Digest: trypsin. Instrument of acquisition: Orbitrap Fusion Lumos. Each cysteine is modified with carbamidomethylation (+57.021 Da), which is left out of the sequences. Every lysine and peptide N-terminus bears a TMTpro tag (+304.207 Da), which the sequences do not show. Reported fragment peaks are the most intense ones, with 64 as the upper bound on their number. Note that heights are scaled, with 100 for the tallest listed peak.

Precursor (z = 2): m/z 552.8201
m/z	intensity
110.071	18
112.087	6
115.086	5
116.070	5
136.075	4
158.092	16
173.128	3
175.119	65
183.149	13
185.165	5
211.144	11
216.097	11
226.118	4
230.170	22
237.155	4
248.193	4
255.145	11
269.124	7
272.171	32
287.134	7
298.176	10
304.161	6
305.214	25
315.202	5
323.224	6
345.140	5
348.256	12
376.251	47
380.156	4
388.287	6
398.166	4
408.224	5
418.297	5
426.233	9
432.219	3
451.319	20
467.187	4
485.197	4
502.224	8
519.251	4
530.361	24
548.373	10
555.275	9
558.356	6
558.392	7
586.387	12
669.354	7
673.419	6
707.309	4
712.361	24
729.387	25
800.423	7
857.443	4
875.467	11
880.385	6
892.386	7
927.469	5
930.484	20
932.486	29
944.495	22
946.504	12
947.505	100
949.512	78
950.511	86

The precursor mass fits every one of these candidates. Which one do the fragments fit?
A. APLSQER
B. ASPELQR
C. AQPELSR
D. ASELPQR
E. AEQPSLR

Choice A (APLSQER).

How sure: secure, 99%
Labelled peaks: imm(R-NH3) at 112.087, y1-NH3 at 158.092, y1 at 175.119, y2-NH3 at 287.134, PLS internal at 298.176, y2 at 304.161, cleaved tag at 305.214, SQE internal at 345.140, a1 at 348.256, b1 at 376.251, PLSQ internal at 426.233, y3 at 432.219, y4-NH3 at 502.224, y4 at 519.251, PLSQE internal at 555.275, a3 at 558.392, b3 at 586.387, b4 at 673.419, y6-NH3 at 712.361, y6 at 729.387